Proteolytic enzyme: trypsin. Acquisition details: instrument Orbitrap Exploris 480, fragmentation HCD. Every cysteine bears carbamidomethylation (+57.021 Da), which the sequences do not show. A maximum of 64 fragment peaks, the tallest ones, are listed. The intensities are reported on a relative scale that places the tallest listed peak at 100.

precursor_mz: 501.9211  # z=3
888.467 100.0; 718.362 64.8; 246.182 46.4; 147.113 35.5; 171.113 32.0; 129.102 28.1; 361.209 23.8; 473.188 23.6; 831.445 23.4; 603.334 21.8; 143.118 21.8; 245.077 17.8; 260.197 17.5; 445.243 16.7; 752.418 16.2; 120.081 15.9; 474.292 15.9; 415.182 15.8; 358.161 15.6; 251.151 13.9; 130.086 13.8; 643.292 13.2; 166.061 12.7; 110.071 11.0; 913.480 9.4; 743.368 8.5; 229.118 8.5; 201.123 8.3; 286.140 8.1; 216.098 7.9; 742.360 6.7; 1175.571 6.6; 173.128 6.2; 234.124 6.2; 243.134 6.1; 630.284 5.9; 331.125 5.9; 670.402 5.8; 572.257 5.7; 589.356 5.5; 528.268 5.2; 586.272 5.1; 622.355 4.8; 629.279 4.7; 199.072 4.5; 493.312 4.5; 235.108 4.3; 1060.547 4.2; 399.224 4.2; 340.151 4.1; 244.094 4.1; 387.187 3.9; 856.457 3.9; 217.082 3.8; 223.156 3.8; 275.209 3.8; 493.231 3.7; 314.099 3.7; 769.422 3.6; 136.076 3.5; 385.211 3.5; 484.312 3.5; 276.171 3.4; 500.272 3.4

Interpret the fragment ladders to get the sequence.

The precursor at m/z 501.9211, charge 3+, has a neutral mass of 1502.741 Da.

Reading the y ions from the C-terminus, with water plus a proton (19.018) as the start:
y1 147.113: +128.095 = K
y2 275.209: +128.096 = K
y4 493.312: +218.103 = a gap that fits A + F (order open)
y5 622.355: +129.043 = E
y6 769.422: +147.067 = F
y7 856.457: +87.035 = S
y8 913.480: +57.023 = G
y9 1060.547: +147.067 = F
y10 1175.571: +115.024 = D
Difference between MH+ and the last y ion: 328.18 = a gap that this step does not resolve

Sequence with mass gaps: (328.18 Da)DFGSFE(218.103 Da)KK.

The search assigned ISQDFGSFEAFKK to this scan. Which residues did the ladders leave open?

Gap 328.18 -> ISQ (328.175)
Gap 218.103 -> AF (218.106)
Total: 1502.741 Da calculated, 1502.741 Da from the precursor.

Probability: 0.99
Ion assignments: 120.081 (imm F); 129.102 (y1-H2O); 130.086 (y1-NH3); 147.113 (y1); 173.128 (a2); 201.123 (b2); 275.209 (y2); 493.312 (y4); 622.355 (y5); 630.284 (b6-H2O); 769.422 (y6); 856.457 (y7); 913.480 (y8); 1060.547 (y9); 1175.571 (y10)
Another precursor seems to contribute: IGIDEIDVK, 2+, precursor 501.28. Ions: 171.113 (b2); 246.182 (y2); 361.209 (y3); 399.224 (b4); 474.292 (y4); 528.268 (b5); 603.334 (y5); 718.362 (y6); 831.445 (y7); 888.467 (y8)